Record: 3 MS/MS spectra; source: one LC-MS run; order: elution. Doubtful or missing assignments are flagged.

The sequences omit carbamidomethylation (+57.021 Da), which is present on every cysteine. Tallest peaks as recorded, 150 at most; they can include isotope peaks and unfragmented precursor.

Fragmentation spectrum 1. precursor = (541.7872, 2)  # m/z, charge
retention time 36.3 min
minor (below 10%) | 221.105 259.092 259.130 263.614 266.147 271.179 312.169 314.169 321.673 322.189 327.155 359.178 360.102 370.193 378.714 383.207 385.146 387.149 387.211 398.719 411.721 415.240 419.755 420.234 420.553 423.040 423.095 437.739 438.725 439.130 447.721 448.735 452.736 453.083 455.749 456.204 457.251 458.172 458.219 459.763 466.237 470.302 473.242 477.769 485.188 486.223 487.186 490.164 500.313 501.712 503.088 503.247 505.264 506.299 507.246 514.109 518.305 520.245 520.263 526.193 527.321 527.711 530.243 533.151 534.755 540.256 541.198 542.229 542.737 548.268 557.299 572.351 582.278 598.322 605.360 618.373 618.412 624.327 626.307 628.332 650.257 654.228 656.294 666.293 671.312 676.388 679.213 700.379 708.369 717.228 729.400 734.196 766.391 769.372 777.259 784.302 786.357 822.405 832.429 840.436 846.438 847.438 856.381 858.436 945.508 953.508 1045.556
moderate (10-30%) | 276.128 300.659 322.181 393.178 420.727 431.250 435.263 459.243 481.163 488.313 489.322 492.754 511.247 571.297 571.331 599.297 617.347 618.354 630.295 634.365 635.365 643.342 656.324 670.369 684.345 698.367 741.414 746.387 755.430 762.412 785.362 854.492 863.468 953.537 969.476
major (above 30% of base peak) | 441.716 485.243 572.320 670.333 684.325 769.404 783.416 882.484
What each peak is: 322.189 is y2, 485.243 is y3, 769.404 is y5, 882.484 is y6, 314.169 is b3, 598.322 is b5
Top candidate: AELRQYFR
How sure: more likely than not, 70%
Competing matches: nothing close
Measured neutral mass: 1081.560 Da

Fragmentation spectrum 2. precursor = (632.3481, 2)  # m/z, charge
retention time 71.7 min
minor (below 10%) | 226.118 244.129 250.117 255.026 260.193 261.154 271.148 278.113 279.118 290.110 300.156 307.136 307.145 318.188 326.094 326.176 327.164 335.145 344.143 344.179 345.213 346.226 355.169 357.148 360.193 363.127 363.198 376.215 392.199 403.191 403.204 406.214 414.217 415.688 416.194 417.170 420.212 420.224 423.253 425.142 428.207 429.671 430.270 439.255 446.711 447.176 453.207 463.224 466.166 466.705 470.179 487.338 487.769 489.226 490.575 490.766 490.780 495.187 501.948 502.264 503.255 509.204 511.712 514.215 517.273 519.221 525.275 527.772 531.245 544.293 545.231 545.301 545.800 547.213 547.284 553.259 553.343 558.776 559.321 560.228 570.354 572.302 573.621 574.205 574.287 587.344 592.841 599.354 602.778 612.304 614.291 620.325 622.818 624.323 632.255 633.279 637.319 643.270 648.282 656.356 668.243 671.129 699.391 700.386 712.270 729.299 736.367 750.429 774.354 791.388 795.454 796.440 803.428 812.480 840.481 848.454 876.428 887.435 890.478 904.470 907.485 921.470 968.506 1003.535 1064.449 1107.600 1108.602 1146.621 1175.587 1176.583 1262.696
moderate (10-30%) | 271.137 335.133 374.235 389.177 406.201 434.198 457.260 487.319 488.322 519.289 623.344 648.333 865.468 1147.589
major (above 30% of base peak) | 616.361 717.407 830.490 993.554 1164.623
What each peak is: 261.154 is y2, 374.235 is y3, 487.319 is y4, 616.361 is y5, 717.407 is y6, 830.490 is y7, 993.554 is y8, 1107.600 is y9, 1164.623 is y10, 271.137 is b3, 434.198 is b4, 547.284 is b5, 648.333 is b6, 1003.535 is b9, 244.129 is y2-NH3, 699.391 is y6-H2O, 700.386 is y6-NH3, 812.480 is y7-H2O, 545.301 is y9-H2O++, 1146.621 is y10-H2O, 1147.589 is y10-NH3, 416.194 is b4-H2O, 417.170 is b4-NH3, 519.289 is a5, 623.344 is p-H2O++, 250.117 is internal NY-CO, 278.113 is internal NY, 335.133 is internal GNY, 344.179 is internal LTE, 457.260 is internal LTEL, 545.800 is y9-H2O++ M+1, 1108.602 is y9 M+1
Top candidate: VGNYLTELLNK
How sure: almost certain, 99%
Competing matches: nothing close
Modifications: none | Calculated monoisotopic mass: 1262.6871 Da | Mass error: -4.3 ppm | Measured neutral mass: 1262.682 Da

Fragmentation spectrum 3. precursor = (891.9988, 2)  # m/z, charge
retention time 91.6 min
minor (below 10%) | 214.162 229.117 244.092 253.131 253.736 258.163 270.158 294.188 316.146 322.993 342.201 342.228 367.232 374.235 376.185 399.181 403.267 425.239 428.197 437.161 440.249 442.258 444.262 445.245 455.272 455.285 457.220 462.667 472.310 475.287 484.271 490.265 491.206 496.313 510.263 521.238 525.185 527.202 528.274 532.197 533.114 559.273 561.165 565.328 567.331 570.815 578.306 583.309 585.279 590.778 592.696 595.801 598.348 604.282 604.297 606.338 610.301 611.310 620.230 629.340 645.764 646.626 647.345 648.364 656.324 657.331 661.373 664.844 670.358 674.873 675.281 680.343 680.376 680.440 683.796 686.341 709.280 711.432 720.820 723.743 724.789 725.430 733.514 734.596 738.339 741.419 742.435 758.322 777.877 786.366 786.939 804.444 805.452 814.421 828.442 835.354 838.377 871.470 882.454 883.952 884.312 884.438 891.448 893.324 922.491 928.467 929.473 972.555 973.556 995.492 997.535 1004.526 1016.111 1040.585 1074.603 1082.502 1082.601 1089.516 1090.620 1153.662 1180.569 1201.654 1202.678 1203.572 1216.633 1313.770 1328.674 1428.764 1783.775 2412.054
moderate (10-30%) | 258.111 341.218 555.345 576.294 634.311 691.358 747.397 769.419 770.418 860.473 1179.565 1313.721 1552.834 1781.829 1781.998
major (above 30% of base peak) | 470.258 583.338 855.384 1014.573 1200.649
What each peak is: 374.235 is y3, 475.287 is y4, 691.358 is y6, 804.444 is y7, 1014.573 is y9, 1200.649 is y10, 1313.721 is y11, 341.218 is b3, 470.258 is b4, 583.338 is b5, 769.419 is b6, 997.535 is y9-NH3, 648.364 is y11-H2O++, 1552.834 is y13-H2O, 565.328 is b5-H2O, 555.345 is a5, 484.271 is internal IQEI, 770.418 is b6 M+1, 1201.654 is y10 M+1
Top candidate: VIQEIWPILSETLNK
How sure: highly likely, 90%
Competing matches: nothing close
Modifications: none | Calculated monoisotopic mass: 1781.9927 Da | Mass error: -5.4 ppm | Measured neutral mass: 1781.983 Da

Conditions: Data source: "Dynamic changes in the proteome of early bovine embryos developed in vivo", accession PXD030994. Source species: Bos taurus. Sample conditions: strain: Holstein (donor dams); material: pooled embryos; setting: developed in vivo; time: blastocyst. Digestion of the proteins employed trypsin. MS used: timsTOF Pro.